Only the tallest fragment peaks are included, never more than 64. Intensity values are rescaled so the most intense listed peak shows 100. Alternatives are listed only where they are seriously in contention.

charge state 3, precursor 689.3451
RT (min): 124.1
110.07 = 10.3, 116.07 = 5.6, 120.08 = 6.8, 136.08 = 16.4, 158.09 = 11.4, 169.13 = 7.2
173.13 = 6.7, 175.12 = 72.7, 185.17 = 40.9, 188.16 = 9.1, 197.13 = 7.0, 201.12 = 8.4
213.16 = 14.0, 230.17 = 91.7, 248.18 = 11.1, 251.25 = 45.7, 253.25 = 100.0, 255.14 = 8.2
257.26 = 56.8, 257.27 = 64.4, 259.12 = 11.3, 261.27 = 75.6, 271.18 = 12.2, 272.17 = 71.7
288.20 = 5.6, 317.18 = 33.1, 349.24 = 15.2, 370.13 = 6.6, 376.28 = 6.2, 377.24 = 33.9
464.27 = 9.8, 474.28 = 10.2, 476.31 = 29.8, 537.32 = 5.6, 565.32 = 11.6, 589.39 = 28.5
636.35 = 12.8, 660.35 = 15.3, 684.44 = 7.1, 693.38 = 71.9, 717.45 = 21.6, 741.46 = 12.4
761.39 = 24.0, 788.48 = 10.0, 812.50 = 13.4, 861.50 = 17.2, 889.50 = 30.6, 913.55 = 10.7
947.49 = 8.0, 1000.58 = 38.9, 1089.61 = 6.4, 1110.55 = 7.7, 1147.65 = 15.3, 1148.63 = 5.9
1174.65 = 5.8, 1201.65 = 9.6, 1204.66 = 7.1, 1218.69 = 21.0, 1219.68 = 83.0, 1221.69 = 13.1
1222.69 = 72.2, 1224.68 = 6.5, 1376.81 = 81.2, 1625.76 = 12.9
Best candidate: IVIDDRDEYSVTGEWIR
Confidence in the match: almost certain, 99%
Mods: none | Chemical formula: C91H140N24O31 | Theoretical neutral mass: 2065.0116 Da | Mass error: +0.9 ppm | Protein: Vitellogenin domain-containing protein (MGAL_10B034052, A0A8B6EE10) | Position in protein: 667-683 | Organism: Mytilus galloprovincialis | Measured neutral mass: 2065.013 Da
Labelled peaks:
110.07 = 10.3 (unknown), 116.07 = 5.6 (unknown), 120.08 = 6.8 (unknown), 136.08 = 16.4 (immonium Y), 158.09 = 11.4 (y1-NH3), 169.13 = 7.2 (unknown)
173.13 = 6.7 (unknown), 175.12 = 72.7 (y1), 185.17 = 40.9 (a2), 188.16 = 9.1 (unknown), 197.13 = 7.0 (unknown), 201.12 = 8.4 (unknown)
213.16 = 14.0 (b2), 230.17 = 91.7 (unknown), 248.18 = 11.1 (unknown), 251.25 = 45.7 (unknown), 253.25 = 100.0 (unknown), 255.14 = 8.2 (unknown)
257.26 = 56.8 (unknown), 257.27 = 64.4 (unknown), 259.12 = 11.3 (unknown), 261.27 = 75.6 (unknown), 271.18 = 12.2 (y2-NH3), 272.17 = 71.7 (unknown)
288.20 = 5.6 (y2), 317.18 = 33.1 (unknown), 349.24 = 15.2 (unknown), 370.13 = 6.6 (unknown), 376.28 = 6.2 (unknown), 377.24 = 33.9 (unknown)
464.27 = 9.8 (unknown), 474.28 = 10.2 (y3), 476.31 = 29.8 (unknown), 537.32 = 5.6 (unknown), 565.32 = 11.6 (unknown), 589.39 = 28.5 (unknown)
636.35 = 12.8 (unknown), 660.35 = 15.3 (y5), 684.44 = 7.1 (unknown), 693.38 = 71.9 (unknown), 717.45 = 21.6 (unknown), 741.46 = 12.4 (unknown)
761.39 = 24.0 (y6), 788.48 = 10.0 (unknown), 812.50 = 13.4 (unknown), 861.50 = 17.2 (unknown), 889.50 = 30.6 (unknown), 913.55 = 10.7 (unknown)
947.49 = 8.0 (y8), 1000.58 = 38.9 (unknown), 1089.61 = 6.4 (unknown), 1110.55 = 7.7 (y9), 1147.65 = 15.3 (unknown), 1148.63 = 5.9 (unknown)
1174.65 = 5.8 (unknown), 1201.65 = 9.6 (unknown), 1204.66 = 7.1 (unknown), 1218.69 = 21.0 (unknown), 1219.68 = 83.0 (unknown), 1221.69 = 13.1 (unknown)
1222.69 = 72.2 (unknown), 1224.68 = 6.5 (unknown), 1376.81 = 81.2 (unknown), 1625.76 = 12.9 (y13)

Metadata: This sample is of Mytilus galloprovincialis origin. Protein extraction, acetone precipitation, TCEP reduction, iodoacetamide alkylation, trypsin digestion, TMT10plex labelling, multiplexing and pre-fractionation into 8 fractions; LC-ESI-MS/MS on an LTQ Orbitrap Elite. The sample: material: oocytes; multiplexed conditions: seawater control, DMSO 1.5 M, ethylene glycol 1.5 M, each cryoprotectant with flash freezing or monitored slow freezing; fraction: 8. The digestion used trypsin. Instrument: LTQ Orbitrap Elite.